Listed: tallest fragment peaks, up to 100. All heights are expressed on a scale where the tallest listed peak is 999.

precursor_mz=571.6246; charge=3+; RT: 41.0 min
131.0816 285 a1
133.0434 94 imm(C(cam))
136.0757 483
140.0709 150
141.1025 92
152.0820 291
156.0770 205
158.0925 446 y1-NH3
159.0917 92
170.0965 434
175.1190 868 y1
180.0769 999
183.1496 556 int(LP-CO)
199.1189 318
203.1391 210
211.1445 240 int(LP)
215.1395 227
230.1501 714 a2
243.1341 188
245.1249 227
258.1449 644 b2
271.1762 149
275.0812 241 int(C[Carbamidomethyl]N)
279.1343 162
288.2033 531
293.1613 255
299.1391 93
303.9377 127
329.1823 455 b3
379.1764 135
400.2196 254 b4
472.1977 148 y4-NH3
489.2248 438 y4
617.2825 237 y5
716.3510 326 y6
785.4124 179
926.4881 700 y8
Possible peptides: {"[Carbamidomethyl]-TVAAC[Carbamidomethyl]NLPIVQGPC[Carbamidomethyl]R": "75%", "other": "25%"}
Measured neutral mass: 1711.852 Da

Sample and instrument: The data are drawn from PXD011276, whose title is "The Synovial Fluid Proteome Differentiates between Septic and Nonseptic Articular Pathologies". The analysed material came from Equus caballus. Experimental condition: material: synovial fluid; health: osteochondrosis; extract: ProteoMiner low-abundance protein enrichment, on-bead tryptic digest. Enzymatic digestion was performed using trypsin. MS instrument: Q Exactive.